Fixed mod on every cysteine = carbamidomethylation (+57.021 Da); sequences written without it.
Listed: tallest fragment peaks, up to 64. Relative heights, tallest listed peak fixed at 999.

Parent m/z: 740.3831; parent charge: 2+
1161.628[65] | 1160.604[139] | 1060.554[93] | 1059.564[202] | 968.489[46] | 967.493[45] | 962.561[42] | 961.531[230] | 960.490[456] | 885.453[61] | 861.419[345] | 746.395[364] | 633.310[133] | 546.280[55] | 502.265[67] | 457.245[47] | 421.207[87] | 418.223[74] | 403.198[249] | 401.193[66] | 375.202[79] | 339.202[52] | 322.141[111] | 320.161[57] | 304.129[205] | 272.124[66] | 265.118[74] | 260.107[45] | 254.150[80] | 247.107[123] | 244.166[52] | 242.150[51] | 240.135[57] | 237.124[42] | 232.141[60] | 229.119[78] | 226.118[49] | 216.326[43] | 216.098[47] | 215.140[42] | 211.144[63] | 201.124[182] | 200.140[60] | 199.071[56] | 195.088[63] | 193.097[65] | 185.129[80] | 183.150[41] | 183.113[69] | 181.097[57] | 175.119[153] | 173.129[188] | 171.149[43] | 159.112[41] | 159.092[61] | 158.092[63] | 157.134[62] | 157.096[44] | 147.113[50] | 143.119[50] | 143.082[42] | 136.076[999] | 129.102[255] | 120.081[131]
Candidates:
1. VGYTVVDLSQWGR, 99%
Mods: none
Error: -0.1 ppm
Bond coverage: 11 of 12
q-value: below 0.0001
Species: Proteus mirabilis
Measured neutral mass: 1478.752 Da
Residues whose order the peaks leave open: V1-G2
Labelled peaks: y1 at 175.119, y2 at 232.141, y3 at 418.223, y4 at 546.280, y5 at 633.310, y6 at 746.395, y7 at 861.419, y8 at 960.490, y9 at 1059.564, y10 at 1160.604, b2 at 157.096, b3 at 320.161, b4 at 421.207, y1-17 at 158.092, y3-17 at 401.193, b4-18 at 403.198, b5-18 at 502.265, a2 at 129.102, internal-TV-28 at 173.129, internal-TV-18 at 183.113, internal-TV at 201.124, internal-SQ at 216.098, internal-DL at 229.119, internal-YT-28 at 237.124, internal-YT-18 at 247.107, internal-YT at 265.118, internal-GYT-18 at 304.129, internal-GYT at 322.141, Imm-Y at 136.076, Imm-W at 159.092

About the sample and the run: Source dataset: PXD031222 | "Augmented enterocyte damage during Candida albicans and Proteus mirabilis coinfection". The study's record names Candida albicans and Proteus mirabilis HI4320. Digestion was done with trypsin. Instrument: Q Exactive HF.